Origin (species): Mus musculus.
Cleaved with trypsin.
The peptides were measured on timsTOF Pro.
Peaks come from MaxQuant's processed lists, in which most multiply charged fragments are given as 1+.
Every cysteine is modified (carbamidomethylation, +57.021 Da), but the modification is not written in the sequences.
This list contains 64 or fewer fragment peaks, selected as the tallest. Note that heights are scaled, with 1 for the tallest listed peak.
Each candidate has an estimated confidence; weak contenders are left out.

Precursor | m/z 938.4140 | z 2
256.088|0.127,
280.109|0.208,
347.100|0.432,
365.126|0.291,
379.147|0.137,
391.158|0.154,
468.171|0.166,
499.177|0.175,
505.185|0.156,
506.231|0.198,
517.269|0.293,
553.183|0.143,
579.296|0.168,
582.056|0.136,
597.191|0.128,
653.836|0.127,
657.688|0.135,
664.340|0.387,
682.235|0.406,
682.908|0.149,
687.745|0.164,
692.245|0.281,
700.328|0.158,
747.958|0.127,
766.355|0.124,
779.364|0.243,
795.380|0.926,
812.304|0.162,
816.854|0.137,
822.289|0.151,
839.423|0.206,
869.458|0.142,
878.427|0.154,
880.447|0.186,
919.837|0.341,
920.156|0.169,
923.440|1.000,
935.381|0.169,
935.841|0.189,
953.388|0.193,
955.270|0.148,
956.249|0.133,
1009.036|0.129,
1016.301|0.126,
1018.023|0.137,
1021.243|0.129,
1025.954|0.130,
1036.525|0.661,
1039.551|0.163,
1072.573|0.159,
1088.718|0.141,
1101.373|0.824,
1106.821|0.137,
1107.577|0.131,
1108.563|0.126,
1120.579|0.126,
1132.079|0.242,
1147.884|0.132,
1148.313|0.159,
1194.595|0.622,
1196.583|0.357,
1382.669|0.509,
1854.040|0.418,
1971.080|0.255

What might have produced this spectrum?
DACFGMSAIQMFNLDR
Confidence: near certain, 99%
Could also be: none found

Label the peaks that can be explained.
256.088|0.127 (?),
280.109|0.208 (?),
347.100|0.432 (b3),
365.126|0.291 (int(CFG)),
379.147|0.137 (int(ACF)),
391.158|0.154 (?),
468.171|0.166 (?),
499.177|0.175 (?),
505.185|0.156 (?),
506.231|0.198 (?),
517.269|0.293 (y4),
553.183|0.143 (?),
579.296|0.168 (?),
582.056|0.136 (?),
597.191|0.128 (?),
653.836|0.127 (?),
657.688|0.135 (?),
664.340|0.387 (y5),
682.235|0.406 (b6),
682.908|0.149 (?),
687.745|0.164 (?),
692.245|0.281 (?),
700.328|0.158 (?),
747.958|0.127 (?),
766.355|0.124 (?),
779.364|0.243 (?),
795.380|0.926 (y6),
812.304|0.162 (?),
816.854|0.137 (?),
822.289|0.151 (b8-H2O),
839.423|0.206 (?),
869.458|0.142 (?),
878.427|0.154 (?),
880.447|0.186 (?),
919.837|0.341 (?),
920.156|0.169 (?),
923.440|1.000 (y7),
935.381|0.169 (b9-H2O),
935.841|0.189 (?),
953.388|0.193 (b9),
955.270|0.148 (?),
956.249|0.133 (?),
1009.036|0.129 (?),
1016.301|0.126 (?),
1018.023|0.137 (?),
1021.243|0.129 (?),
1025.954|0.130 (?),
1036.525|0.661 (y8),
1039.551|0.163 (?),
1072.573|0.159 (?),
1088.718|0.141 (?),
1101.373|0.824 (?),
1106.821|0.137 (?),
1107.577|0.131 (y9),
1108.563|0.126 (?),
1120.579|0.126 (?),
1132.079|0.242 (?),
1147.884|0.132 (?),
1148.313|0.159 (?),
1194.595|0.622 (y10),
1196.583|0.357 (?),
1382.669|0.509 (y12),
1854.040|0.418 (?),
1971.080|0.255 (?)

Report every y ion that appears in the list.
y4, y5, y6, y7, y8, y9, y10 and y12.

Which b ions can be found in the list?
b3, b6 and b9.

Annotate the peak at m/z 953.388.
m/z 953.388 = b9; the first 9 residues (DACFGMSAI), charge 1+.

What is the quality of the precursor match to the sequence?
Using the theoretical m/z of 938.4130, one obtains an error of +1.1 ppm.